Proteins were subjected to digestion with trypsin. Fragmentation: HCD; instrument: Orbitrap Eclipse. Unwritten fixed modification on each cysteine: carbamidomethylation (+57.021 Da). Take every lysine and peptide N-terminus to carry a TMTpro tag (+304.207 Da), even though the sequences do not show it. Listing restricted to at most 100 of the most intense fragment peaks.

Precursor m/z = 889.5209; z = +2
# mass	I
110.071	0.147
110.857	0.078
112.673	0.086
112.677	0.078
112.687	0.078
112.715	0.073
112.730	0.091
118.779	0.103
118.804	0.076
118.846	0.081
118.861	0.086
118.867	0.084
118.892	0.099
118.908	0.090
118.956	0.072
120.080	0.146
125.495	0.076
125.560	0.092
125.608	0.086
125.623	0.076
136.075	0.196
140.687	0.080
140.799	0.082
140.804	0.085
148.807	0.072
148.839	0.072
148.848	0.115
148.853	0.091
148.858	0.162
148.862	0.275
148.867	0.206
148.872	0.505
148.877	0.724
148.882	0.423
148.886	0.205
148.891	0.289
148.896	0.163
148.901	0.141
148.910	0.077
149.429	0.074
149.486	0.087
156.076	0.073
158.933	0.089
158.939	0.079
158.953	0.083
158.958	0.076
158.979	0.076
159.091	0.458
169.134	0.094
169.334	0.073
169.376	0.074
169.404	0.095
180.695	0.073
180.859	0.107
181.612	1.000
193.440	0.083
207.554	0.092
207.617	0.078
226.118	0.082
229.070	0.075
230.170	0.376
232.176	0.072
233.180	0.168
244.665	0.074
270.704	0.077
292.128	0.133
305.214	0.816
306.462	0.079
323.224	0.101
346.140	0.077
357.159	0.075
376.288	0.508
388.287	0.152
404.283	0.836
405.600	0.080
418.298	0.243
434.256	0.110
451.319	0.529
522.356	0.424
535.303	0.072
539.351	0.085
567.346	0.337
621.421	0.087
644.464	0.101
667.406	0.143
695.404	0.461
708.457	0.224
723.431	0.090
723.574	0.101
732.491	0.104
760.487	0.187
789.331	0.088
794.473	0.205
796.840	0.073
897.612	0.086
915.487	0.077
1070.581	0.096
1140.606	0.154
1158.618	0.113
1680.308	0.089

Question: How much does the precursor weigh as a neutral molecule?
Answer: Using (m/z − 1.00728) × 2, the mass is 1777.027 Da.

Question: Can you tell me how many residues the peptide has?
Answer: 10 residues.

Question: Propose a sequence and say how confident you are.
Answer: VYQVFESVAK
Match probability: 99%

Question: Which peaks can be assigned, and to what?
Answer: 120.080 (immonium F); 136.075 (immonium Y); 305.214 (whole tag); 376.288 (a1); 404.283 (b1); 451.319 (y1); 522.356 (y2); 539.351 (a2); 567.346 (b2); 621.421 (y3); 667.406 (a3); 695.404 (b3); 708.457 (y4); 794.473 (b4); 1070.581 (b6)

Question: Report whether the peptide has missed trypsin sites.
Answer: No missed cleavages.

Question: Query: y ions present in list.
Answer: y1, y2, y3 and y4.